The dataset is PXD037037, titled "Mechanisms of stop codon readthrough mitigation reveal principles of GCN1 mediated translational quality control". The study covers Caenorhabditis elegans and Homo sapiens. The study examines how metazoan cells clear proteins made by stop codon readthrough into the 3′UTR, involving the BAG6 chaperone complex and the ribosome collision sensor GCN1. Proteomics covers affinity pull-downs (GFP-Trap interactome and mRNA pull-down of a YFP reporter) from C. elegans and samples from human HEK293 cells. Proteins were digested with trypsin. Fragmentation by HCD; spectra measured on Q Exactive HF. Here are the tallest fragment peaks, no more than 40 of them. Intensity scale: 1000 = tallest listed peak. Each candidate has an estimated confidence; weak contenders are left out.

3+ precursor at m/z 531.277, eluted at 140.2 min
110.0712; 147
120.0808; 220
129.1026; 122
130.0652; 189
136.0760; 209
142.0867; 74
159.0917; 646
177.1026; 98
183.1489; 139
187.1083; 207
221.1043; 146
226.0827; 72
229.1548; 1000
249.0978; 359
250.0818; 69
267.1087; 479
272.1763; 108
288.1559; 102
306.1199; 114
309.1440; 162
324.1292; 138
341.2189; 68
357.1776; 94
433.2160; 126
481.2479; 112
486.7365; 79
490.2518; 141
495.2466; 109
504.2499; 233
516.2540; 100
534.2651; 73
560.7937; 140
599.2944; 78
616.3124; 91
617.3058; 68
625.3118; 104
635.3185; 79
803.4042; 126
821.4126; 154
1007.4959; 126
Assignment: EHGPLTK[Carboxymethyl]WIENPI
How sure: likely
Measured neutral mass: 1590.809 Da
Fragment annotation:
229.1548  y2
267.1087  b2
324.1292  b3
534.2651  b5
635.3185  b6
821.4126  b7
1007.4959  b8
504.2499  b8^2
560.7937  b9^2
625.3118  b10^2
249.0978  b2-H2O
306.1199  b3-H2O
516.2540  b5-H2O
617.3058  b6-H2O
803.4042  b7-H2O
495.2466  b8-H2O^2
616.3124  b10-H2O^2
288.1559  int. TK[Carboxymethyl]
357.1776  int. IEN
110.0712  immonium H
159.0917  immonium W